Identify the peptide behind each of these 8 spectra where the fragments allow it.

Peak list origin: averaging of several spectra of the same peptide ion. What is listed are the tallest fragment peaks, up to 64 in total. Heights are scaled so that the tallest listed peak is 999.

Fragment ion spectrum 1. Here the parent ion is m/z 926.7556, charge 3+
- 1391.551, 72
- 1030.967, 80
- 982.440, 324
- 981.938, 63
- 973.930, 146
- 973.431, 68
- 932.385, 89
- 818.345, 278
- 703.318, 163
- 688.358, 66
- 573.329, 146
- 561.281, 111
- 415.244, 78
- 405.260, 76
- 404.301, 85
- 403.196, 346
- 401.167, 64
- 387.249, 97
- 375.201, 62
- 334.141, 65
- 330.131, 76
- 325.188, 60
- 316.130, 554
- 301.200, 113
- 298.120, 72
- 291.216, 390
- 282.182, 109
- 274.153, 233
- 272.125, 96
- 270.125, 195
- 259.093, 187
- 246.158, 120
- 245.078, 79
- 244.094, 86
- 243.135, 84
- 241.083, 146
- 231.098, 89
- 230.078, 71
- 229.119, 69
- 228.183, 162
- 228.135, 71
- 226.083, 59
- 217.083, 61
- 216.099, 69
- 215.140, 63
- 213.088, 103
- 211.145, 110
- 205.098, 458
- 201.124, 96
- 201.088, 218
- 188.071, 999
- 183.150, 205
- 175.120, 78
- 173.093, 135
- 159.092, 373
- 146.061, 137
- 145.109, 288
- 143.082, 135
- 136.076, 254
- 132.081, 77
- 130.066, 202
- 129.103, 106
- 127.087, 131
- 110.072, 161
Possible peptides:
1) [iTRAQ4plex]-EEWNDNTNEDWK[iTRAQ4plex]NPIAAEEW, 99%
Elemental formula: C117[13C]6H172N30[15N]2O42; Organism: Plasmodium falciparum
Explained peaks: y1 (205.098) | y2 (334.141) | b1 (274.153) | b2 (403.196) | b4 (703.318) | b5 (818.345) | b6 (932.385) | b10 (1391.551) | b13++ (982.440) | b14++ (1030.967) | y2-H2O (316.130) | b13-H2O++ (973.431) | b13-NH3++ (973.930) | a1 (246.158) | a2 (375.201) | a3 (561.281) | internal AAE (272.125) | internal PIA (282.182) | internal NPI (325.188) | internal AEE (330.131) | internal AAEE (401.167) | internal WK[iTRAQ4plex]N (573.329) | internal DWK[iTRAQ4plex]N (688.358) | imm(W) (159.092) | cleaved tag (145.109)

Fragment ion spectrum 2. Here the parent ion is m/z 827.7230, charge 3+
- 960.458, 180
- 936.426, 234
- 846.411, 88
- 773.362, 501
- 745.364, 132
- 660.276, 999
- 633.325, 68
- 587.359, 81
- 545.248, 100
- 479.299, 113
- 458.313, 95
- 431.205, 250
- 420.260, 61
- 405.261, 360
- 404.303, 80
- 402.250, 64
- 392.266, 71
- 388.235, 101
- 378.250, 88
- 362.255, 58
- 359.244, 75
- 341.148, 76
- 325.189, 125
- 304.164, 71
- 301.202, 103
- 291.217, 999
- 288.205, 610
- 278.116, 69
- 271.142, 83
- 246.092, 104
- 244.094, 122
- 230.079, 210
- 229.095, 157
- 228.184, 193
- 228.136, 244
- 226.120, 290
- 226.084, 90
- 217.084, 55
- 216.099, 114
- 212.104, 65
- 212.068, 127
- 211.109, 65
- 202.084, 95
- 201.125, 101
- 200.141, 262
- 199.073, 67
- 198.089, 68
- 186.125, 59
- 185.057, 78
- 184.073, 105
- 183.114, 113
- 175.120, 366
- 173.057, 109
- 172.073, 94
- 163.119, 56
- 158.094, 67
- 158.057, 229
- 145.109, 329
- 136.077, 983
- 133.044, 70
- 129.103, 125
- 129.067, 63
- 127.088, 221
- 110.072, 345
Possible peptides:
1) [iTRAQ4plex]-GNDNDIYMNININTNNNDIR, 99%
Elemental formula: C98[13C]3H161N32[15N]O38S
Explained peaks: y1 (175.120) | y2 (288.205) | y6 (745.364) | y7 (846.411) | y8 (960.458) | b3 (431.205) | b4 (545.248) | b5 (660.276) | b6 (773.362) | b7 (936.426) | y1-NH3 (158.094) | imm(Y) (136.077) | cleaved tag (145.109)

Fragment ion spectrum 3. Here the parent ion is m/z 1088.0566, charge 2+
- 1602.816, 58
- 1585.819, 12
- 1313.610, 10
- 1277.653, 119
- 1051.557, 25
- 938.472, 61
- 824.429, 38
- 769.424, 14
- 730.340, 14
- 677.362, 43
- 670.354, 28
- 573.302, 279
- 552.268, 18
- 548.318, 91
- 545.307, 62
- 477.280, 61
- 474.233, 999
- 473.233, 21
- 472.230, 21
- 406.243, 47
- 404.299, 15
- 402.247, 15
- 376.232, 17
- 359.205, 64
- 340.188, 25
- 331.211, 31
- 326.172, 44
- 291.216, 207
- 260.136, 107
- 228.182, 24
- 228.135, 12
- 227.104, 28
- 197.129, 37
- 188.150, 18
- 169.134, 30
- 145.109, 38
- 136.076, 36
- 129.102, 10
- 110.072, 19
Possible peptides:
1) [iTRAQ4plex]-DVDVPVEPEINFEAADK[iTRAQ4plex], 99%
Elemental formula: C91[13C]6H151N21[15N]2O33
Explained peaks: y1 (291.216) | y2 (406.243) | y3 (477.280) | y4 (548.318) | y5 (677.362) | y6 (824.429) | y7 (938.472) | y8 (1051.557) | y10 (1277.653) | y13 (1602.816) | b1 (260.136) | b2 (359.205) | b3 (474.233) | b4 (573.302) | b5 (670.354) | b6 (769.424) | a2 (331.211) | a4 (545.307) | internal VP-CO (169.134) | internal VP (197.129) | internal EP (227.104) | internal IN (228.135) | internal PVE (326.172) | internal PEI (340.188) | internal PVEPE (552.268) | internal PEINFE (730.340) | cleaved tag (145.109)

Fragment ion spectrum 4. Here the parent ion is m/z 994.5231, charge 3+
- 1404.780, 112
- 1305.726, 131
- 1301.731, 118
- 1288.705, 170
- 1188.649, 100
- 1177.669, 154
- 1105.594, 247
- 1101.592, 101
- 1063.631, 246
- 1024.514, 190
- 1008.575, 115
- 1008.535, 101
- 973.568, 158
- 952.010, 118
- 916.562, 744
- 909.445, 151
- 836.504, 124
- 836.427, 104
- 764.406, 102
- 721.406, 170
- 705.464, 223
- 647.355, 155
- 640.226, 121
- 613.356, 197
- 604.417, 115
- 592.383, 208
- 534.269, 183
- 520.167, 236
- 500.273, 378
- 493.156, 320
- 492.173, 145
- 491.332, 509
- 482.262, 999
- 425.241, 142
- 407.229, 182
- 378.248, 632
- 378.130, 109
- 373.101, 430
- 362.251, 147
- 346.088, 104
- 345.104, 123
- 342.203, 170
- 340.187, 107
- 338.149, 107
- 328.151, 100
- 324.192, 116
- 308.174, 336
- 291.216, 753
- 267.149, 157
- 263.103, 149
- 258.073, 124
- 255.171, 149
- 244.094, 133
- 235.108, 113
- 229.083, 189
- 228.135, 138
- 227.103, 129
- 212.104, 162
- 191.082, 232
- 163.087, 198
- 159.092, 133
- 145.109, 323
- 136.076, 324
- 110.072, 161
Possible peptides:
1) [iTRAQ4plex]-DMLGK[iTRAQ4plex]LLS[Phospho]T[Phospho]GLVQNFPNTIISK[iTRAQ4plex], 90%
Elemental formula: C119[13C]9H219N30[15N]3O41P2S; Organism: Plasmodium falciparum
Explained peaks: y1 (291.216) | y2 (378.248) | y3 (491.332) | y4 (604.417) | y5 (705.464) | y7 (916.562) | y8 (1063.631) | y9 (1177.669) | y10 (1305.726) | y10-NH3 (1288.705) | cleaved tag (145.109)

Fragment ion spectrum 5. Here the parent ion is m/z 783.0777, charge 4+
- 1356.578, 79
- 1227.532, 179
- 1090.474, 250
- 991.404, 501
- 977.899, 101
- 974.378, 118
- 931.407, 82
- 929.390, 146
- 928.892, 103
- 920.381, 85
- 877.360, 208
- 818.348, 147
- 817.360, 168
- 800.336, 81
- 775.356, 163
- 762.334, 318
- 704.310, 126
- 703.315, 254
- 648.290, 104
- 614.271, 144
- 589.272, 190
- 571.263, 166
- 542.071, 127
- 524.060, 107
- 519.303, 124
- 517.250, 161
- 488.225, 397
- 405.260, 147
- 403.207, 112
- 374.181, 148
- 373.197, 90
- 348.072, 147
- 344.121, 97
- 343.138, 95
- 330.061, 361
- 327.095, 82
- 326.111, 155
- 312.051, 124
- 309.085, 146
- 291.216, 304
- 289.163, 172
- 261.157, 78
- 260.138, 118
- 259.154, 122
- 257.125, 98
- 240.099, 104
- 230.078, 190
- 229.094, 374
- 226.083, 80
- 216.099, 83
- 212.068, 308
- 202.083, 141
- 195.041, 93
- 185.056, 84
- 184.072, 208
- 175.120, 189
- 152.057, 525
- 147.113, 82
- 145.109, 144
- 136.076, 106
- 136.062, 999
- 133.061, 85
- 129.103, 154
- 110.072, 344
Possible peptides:
1) [iTRAQ4plex]-DNNTNNNNNNSNNNAEHVNDNMNNNR, 99%
Elemental formula: C113[13C]3H181N48[15N]O52S
Explained peaks: y1 (175.120) | y2 (289.163) | y3 (403.207) | y4 (517.250) | y5 (648.290) | y6 (762.334) | y7 (877.360) | y8 (991.404) | y9 (1090.474) | y10 (1227.532) | y10++ (614.271) | y11 (1356.578) | y16++ (928.892) | b1 (260.138) | b2 (374.181) | b3 (488.225) | b4 (589.272) | b5 (703.315) | b6 (817.360) | b7 (931.407) | y8-NH3 (974.378) | y16-NH3++ (920.381) | b4-H2O (571.263) | b6-NH3 (800.336) | internal NS-H2O (184.072) | internal NS (202.083) | internal NT (216.099) | internal NN (229.094) | internal ND (230.078) | internal NNN (343.138) | internal NDN (344.121) | imm(H) (110.072) | cleaved tag (145.109) | b5 isotope (704.310) | y16++ isotope (929.390)

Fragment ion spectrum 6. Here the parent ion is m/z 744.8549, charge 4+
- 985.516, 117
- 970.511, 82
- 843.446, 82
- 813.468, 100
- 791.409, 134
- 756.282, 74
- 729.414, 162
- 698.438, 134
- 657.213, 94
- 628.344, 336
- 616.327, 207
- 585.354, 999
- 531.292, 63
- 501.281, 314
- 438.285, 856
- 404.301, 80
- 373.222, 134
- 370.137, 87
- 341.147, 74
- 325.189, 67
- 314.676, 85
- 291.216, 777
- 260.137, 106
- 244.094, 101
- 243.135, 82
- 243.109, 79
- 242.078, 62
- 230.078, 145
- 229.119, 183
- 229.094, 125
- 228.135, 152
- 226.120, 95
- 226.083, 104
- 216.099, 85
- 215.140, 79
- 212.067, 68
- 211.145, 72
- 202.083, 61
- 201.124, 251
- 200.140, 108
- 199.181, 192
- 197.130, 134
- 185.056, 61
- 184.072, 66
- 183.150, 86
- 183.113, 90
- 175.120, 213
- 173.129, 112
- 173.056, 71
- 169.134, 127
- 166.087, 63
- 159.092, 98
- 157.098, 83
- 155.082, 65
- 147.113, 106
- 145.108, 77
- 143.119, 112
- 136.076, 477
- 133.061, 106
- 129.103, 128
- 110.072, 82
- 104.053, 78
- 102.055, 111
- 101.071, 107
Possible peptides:
1) [iTRAQ4plex]-DIQNINQNNNIVGS[Phospho]DQGDDIFFK[iTRAQ4plex], 90%
Elemental formula: C119[13C]6H195N34[15N]2O46P
Explained peaks: y1 (291.216) | y2 (438.285) | y3 (585.354) | y4 (698.438) | y5 (813.468) | y7 (985.516) | b1 (260.137) | b2 (373.222) | b3 (501.281) | b7 (970.511) | imm(Q) (101.071) | cleaved tag (145.108)

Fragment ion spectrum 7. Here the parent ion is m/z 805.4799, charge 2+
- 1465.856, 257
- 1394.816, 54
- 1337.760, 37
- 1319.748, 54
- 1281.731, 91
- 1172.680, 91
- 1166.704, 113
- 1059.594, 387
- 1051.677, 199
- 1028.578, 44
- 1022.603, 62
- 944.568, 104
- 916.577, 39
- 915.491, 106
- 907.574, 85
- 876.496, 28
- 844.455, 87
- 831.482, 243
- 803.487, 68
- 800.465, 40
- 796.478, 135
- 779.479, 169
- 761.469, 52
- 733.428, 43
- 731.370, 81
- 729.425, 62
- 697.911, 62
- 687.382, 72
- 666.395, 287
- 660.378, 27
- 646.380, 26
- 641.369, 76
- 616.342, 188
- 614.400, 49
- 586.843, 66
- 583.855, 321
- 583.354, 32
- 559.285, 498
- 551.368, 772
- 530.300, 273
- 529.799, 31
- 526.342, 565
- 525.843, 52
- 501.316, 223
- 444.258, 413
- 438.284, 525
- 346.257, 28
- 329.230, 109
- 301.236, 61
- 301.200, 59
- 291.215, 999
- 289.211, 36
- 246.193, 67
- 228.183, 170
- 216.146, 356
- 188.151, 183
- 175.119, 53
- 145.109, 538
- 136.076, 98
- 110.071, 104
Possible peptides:
1) [iTRAQ4plex]-AIDDK[iTRAQ4plex]IDLFK[iTRAQ4plex], 99%
Elemental formula: C66[13C]9H124N15[15N]3O20; Organism: Plasmodium falciparum
Explained peaks: y1 (291.215) | y2 (438.284) | y3 (551.368) | y4 (666.395) | y5 (779.479) | y6 (1051.677) | y6++ (526.342) | y7 (1166.704) | y7++ (583.855) | y8 (1281.731) | y8++ (641.369) | y9 (1394.816) | y9++ (697.911) | b1 (216.146) | b2 (329.230) | b3 (444.258) | b4 (559.285) | b5 (831.482) | b6 (944.568) | b7 (1059.594) | b7++ (530.300) | b8 (1172.680) | b8++ (586.843) | b9 (1319.748) | b9++ (660.378) | y5-H2O (761.469) | a1 (188.151) | a2 (301.236) | a5 (803.487) | a6 (916.577) | precursor-H2O++ (796.478) | internal DK[iTRAQ4plex]I (501.316) | internal K[iTRAQ4plex]IDL (614.400) | internal IDDK[iTRAQ4plex] (616.342) | cleaved tag (145.109)

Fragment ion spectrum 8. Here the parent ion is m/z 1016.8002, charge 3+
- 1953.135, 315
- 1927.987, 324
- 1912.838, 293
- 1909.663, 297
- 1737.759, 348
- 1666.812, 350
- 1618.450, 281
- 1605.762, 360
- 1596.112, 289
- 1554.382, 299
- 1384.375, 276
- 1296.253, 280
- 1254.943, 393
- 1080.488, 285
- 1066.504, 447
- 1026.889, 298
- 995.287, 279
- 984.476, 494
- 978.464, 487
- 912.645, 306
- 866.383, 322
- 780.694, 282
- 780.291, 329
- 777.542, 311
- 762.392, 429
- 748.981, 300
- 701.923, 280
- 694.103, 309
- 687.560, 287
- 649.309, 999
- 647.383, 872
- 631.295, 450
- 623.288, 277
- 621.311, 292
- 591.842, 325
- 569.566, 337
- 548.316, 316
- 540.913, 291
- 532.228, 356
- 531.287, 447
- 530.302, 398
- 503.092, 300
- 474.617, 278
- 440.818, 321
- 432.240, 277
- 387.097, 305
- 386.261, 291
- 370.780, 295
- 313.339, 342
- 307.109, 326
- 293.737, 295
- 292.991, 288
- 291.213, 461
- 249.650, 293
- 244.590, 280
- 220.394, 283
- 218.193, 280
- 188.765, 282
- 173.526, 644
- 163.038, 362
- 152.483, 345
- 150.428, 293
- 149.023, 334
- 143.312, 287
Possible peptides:
1) [iTRAQ4plex]-C[Carbamidomethyl]GSTVITDQYVSGQDNS[Phospho]EHVVQEK[iTRAQ4plex], 35%
2) [iTRAQ4plex]-C[Carbamidomethyl]GSTVITDQYVS[Phospho]GQDNSEHVVQEK[iTRAQ4plex], 30%
3) [iTRAQ4plex]-C[Carbamidomethyl]GSTVITDQY[Phospho]VSGQDNSEHVVQEK[iTRAQ4plex], 25%
The peaks do not settle the modification site.
Organism: Plasmodium falciparum
Explained peaks (best match): y1 (291.213) | y3 (548.316) | y4 (647.383) | b5 (649.309) | b6 (762.392) | b8 (978.464) | y3-H2O (530.302) | y3-NH3 (531.287) | b4-H2O (532.228) | b5-H2O (631.295) | a5 (621.311)

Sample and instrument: Material from Plasmodium falciparum was analysed. The peptide ions were fragmented by HCD.